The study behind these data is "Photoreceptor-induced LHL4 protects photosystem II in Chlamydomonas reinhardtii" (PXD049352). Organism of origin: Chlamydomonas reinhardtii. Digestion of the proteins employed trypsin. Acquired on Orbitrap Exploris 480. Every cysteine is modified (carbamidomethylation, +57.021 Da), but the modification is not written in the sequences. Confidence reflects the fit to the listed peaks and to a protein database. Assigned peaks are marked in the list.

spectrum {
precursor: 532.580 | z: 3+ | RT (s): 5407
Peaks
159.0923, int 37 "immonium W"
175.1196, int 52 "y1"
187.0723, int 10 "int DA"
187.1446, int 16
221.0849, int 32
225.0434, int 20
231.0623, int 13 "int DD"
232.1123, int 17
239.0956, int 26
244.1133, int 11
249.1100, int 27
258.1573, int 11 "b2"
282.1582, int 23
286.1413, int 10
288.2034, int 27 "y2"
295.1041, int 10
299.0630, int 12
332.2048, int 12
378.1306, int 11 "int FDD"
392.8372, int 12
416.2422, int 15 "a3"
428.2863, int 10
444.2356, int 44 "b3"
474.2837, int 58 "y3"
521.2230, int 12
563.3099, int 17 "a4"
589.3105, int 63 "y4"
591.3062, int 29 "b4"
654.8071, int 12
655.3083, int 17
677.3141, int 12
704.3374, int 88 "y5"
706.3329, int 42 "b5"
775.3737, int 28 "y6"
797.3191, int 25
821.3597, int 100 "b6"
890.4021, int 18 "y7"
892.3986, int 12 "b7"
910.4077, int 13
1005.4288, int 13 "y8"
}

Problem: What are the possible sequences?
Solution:
1. RTWFDDADDWLR: firm

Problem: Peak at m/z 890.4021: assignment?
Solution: The m/z 890.4021 peak is y7, meaning the last 7 residues (DADDWLR), charge 1+.

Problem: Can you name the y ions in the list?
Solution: y1, y2, y3, y4, y5, y6, y7 and y8.

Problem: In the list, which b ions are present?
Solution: b2, b3, b4, b5, b6 and b7.